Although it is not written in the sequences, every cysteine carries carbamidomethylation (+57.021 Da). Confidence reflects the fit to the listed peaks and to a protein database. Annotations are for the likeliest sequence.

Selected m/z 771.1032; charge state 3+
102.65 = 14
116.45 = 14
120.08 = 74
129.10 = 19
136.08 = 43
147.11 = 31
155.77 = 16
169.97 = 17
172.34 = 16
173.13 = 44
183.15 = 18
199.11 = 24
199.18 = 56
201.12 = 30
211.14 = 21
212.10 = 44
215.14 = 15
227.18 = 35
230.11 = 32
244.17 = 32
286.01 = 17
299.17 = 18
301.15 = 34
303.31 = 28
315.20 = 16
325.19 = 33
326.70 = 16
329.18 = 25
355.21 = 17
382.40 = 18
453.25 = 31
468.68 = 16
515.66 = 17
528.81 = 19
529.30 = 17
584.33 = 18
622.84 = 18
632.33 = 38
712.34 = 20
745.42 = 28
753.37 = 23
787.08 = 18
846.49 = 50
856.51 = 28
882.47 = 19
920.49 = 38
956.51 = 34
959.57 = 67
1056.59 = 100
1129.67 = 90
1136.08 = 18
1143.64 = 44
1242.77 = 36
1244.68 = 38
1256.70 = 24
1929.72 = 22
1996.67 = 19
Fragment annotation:
* 147.11 = y1+ +K
* 244.17 = y2+ +P
* 315.20 = y3+ +A
* 632.33 = y6+ +SET
* 745.42 = y7+ +I
* 1056.59 = y10+ +PTL
* 528.81 = y10++
* 1143.64 = y11+ +S
* 1256.70 = y12+ +L
* 227.18 = b2+ +II
* 956.51 = b11+
* 129.10 = y1-H2O+
* 199.18 = a2+
* 299.17 = int. GGIA
Call: IISGMGVGGIAVLSPTLISETAPK
Confidence in the match: strong
Mods: none
Formula: C103H179N25O32S
Monoisotopic mass: 2310.2869 Da
Error: +0.4 ppm
Intensity explained: 29%
Bonds covered: 10 of 23
Neutral mass: 2310.288 Da

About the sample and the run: The sample was digested using trypsin. MS/MS fragmentation: HCD.